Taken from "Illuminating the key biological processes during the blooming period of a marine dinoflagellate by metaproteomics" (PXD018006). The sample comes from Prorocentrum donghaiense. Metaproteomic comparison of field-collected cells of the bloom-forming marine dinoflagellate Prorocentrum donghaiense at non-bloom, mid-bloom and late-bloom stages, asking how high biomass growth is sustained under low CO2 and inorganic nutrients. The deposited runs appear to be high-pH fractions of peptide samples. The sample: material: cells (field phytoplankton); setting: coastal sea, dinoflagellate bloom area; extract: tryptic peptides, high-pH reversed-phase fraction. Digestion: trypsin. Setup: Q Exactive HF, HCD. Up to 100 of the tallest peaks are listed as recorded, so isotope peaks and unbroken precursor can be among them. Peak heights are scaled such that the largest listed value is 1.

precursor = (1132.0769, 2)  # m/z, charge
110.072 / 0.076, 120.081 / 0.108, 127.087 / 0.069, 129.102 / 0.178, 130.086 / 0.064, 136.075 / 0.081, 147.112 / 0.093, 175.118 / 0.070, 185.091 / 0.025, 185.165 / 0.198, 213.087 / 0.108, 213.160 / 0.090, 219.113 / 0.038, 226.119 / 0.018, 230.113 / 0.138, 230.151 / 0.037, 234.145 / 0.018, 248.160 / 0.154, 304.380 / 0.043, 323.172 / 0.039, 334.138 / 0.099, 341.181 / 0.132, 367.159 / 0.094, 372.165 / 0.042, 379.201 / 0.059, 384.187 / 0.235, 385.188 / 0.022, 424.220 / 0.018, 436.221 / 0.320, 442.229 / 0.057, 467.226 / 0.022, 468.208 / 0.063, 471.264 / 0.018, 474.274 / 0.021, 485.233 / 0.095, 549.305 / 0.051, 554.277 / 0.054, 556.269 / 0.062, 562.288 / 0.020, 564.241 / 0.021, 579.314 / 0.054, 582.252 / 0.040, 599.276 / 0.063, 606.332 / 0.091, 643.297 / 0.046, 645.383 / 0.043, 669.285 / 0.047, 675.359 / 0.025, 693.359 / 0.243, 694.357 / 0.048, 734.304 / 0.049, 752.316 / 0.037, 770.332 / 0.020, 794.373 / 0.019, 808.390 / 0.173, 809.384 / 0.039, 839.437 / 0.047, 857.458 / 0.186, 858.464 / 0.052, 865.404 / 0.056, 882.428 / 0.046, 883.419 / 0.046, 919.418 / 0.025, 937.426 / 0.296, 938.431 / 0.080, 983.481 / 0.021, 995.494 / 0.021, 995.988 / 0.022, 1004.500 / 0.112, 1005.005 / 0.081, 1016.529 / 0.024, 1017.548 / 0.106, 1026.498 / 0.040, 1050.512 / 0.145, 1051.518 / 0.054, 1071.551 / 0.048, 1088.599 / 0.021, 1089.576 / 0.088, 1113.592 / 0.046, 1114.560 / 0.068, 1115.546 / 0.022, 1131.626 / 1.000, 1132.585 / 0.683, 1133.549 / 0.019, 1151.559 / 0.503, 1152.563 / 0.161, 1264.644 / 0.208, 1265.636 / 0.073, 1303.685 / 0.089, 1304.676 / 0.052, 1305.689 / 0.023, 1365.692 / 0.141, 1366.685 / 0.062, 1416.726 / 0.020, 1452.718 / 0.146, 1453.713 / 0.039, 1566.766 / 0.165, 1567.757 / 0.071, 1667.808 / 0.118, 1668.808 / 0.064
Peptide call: IVPDK[Carbamyl]TNSTITIEDSGIGMTK (high)
Modified residues: carbamylation on K5
Chemical formula: C95H163N25O36S
Error: -0.9 ppm
Matched intensity: 49%
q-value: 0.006
Observed mass: 2262.139 Da
Fragment ions: {"129.102": "y1-H2O", "130.086": "y1-NH3", "147.112": "y1", "185.091": "internal PD-CO", "185.165": "a2", "213.087": "internal PD", "213.160": "b2", "230.151": "y2-H2O", "248.160": "y2", "379.201": "y3", "384.187": "internal PDK[Carbamyl]", "385.188": "internal PDK[Carbamyl] iso1", "436.221": "y4", "485.233": "internal PDK[Carbamyl]T", "549.305": "y5", "579.314": "b5-NH3", "599.276": "internal PDK[Carbamyl]TN", "606.332": "y6", "693.359": "y7", "694.357": "y7 iso1", "808.390": "y8", "919.418": "y9-H2O", "937.426": "y9", "938.431": "y9 iso1", "1050.512": "y10", "1051.518": "y10 iso1", "1151.559": "y11", "1152.563": "y11 iso1", "1264.644": "y12", "1365.692": "y13", "1366.685": "y13 iso1", "1452.718": "y14", "1453.713": "y14 iso1", "1566.766": "y15", "1567.757": "y15 iso1", "1667.808": "y16", "1668.808": "y16 iso1"}